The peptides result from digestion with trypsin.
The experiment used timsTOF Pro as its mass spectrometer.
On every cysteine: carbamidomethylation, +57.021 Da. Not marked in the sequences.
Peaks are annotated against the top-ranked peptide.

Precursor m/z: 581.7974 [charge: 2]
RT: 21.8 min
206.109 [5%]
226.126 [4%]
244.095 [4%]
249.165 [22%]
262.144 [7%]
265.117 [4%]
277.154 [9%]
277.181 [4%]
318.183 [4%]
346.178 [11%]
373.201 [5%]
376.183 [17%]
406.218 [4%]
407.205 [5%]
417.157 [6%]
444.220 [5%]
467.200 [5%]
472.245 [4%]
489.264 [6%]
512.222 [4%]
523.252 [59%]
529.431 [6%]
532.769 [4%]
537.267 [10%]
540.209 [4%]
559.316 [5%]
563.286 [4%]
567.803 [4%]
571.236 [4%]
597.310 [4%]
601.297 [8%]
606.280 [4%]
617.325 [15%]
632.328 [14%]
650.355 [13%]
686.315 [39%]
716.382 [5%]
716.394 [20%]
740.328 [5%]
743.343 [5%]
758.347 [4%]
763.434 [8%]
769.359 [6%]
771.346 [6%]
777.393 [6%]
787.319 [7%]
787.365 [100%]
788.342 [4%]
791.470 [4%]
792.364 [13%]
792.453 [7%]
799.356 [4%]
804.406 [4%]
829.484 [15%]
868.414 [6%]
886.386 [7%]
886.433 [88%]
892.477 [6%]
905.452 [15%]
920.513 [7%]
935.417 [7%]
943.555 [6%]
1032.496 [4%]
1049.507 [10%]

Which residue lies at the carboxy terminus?
Lysine, written K.

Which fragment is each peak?
376.183 → y4
523.252 → y5
686.315 → y6
787.365 → y7
886.433 → y8
277.154 → b2
769.359 → y7-H2O
868.414 → y8-H2O
265.117 → internal TY

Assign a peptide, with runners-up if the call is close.
LYVTYFGGDK (prob. 0.99)

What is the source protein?
Alanine--tRNA ligase (PBANKA_1143600, A0A509APN9), residues 318 to 327.

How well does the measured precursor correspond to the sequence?
Error in ppm: +8.3 (calculated m/z 581.7926).

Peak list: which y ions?
y4, y5, y6, y7 and y8.

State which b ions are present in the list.
b2.